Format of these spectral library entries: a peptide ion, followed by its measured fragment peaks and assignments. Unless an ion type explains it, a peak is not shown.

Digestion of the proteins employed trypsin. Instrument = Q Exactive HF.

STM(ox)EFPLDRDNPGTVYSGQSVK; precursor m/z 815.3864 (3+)
120.0811 ... 455 [Imm-F]
129.1024 ... 1000 [y(1)-H2O]
130.0861 ... 343 [y(1)-NH3]
136.0757 ... 869 [Imm-Y]
147.1130 ... 456 [y(1)]
161.0922 ... 173 [a(2)]
171.0760 ... 253 [b(2)-H2O]
240.1343 ... 217 [GTV-H2O internal]
246.1818 ... 272 [y(2)]
255.1082 ... 185 [SGQ-H2O internal]
258.1454 ... 259 [GTV internal]
273.1194 ... 394 [SGQ internal]
318.1109 ... 203 [b(3)-H2O]
333.2133 ... 405 [y(3)]
336.1222 ... 298 [b(3)]
355.1986 ... 181 [PGTV internal]
360.1534 ... 359 [SGQS internal]
424.1529 ... 320 [M(ox)EF internal]
447.1518 ... 228 [b(4)-H2O]
465.1669 ... 375 [b(4)]
518.2913 ... 354 [y(5)]
597.3024 ... 200 [PLDRD internal]
605.3265 ... 663 [y(6)]
711.3393 ... 492 [PLDRDN internal]
768.3862 ... 846 [y(7)]
867.4554 ... 332 [y(8)]
868.4448 ... 207 [y(16)^2]
916.9543 ... 646 [y(17)^2]
968.4965 ... 175 [y(9)]
1122.5623 ... 293 [y(11)]
Est. probability: 0.99

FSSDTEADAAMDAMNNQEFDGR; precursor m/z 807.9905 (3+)
120.0810 ... 809 [Imm-F]
129.1116 ... 84 [Imm-R]
158.0917 ... 103 [y(1)-NH3]
175.1191 ... 224 [y(1)]
207.1126 ... 185 [a(2)]
215.1172 ... 110 [y(2)-NH3]
232.1406 ... 1000 [y(2)]
235.1073 ... 177 [b(2)]
258.1075 ... 218 [ADA internal]
318.1107 ... 209 [AMD internal]
329.1441 ... 94 [ADAA internal]
347.1673 ... 208 [y(3)]
391.1429 ... 68 [SSDT internal]
417.1598 ... 79 [DTEA internal]
494.2338 ... 322 [y(4)]
605.2615 ... 64 [y(5)-H2O]
623.2820 ... 318 [y(5)]
734.3112 ... 97 [y(6)-NH3]
751.3373 ... 176 [y(6)]
853.3156 ... 140 [b(8)]
865.3780 ... 213 [y(7)]
962.3892 ... 235 [y(8)-NH3]
979.4269 ... 541 [y(8)]
995.3843 ... 91 [b(10)]
1110.4608 ... 276 [y(9)]
1164.4718 ... 80 [y(10)-NH3]
1296.5062 ... 128 [y(11)]
Est. probability: 0.99

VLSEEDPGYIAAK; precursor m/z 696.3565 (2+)
129.1024 ... 1000 [y(1)-H2O]
130.0868 ... 162 [y(1)-NH3]
136.0757 ... 493 [Imm-Y]
147.1126 ... 239 [y(1)]
185.1648 ... 861 [a(2)]
200.1388 ... 51 [y(2)-H2O]
201.1231 ... 141 [y(2)-NH3]
213.1597 ... 317 [b(2)]
218.1500 ... 107 [y(2)]
270.1075 ... 65 [DPG internal]
289.1872 ... 170 [y(3)]
318.1468 ... 165 [PGY internal]
346.1245 ... 61 [SEE internal]
402.2724 ... 140 [y(4)]
431.2285 ... 131 [PGYI internal]
461.1500 ... 44 [SEED internal]
502.2693 ... 107 [PGYIA internal]
573.3008 ... 64 [PGYIAA internal]
719.4095 ... 727 [y(7)]
834.4330 ... 62 [y(8)]
963.4719 ... 87 [y(9)]
1092.5181 ... 53 [y(10)]
1179.5454 ... 130 [y(11)]
Est. probability: 0.99

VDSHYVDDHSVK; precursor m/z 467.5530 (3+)
129.1024 ... 1000 [y(1)-H2O]
130.0864 ... 387 [y(1)-NH3]
136.0756 ... 489 [Imm-Y]
147.1128 ... 442 [y(1)]
187.1073 ... 193 [a(2)]
215.1027 ... 106 [b(2)]
229.1544 ... 51 [y(2)-NH3]
235.6406 ... 47 [y(4)^2]
246.1808 ... 124 [y(2)]
322.1141 ... 405 [DSH-H2O internal]
324.1682 ... 52 [HSV internal]
333.2148 ... 208 [y(3)]
340.1252 ... 490 [DSH internal]
368.1194 ... 91 [DDH internal]
388.1617 ... 110 [SHY internal]
411.1979 ... 99 [a(4)]
421.1807 ... 101 [b(4)-H2O]
439.1933 ... 147 [b(4)]
452.2616 ... 79 [y(4)-H2O]
455.1529 ... 79 [DDHS internal]
470.2733 ... 208 [y(4)]
503.1889 ... 148 [DSHY internal]
574.2591 ... 73 [a(5)]
584.2537 ... 51 [b(5)-H2O]
585.2924 ... 126 [y(5)]
602.2589 ... 185 [b(5)]
700.3163 ... 138 [y(6)]
701.3369 ... 88 [b(6)]
781.3815 ... 69 [y(7)-H2O]
799.3890 ... 184 [y(7)]
944.4454 ... 51 [y(8)-H2O]
962.4631 ... 212 [y(8)]
Est. probability: 0.99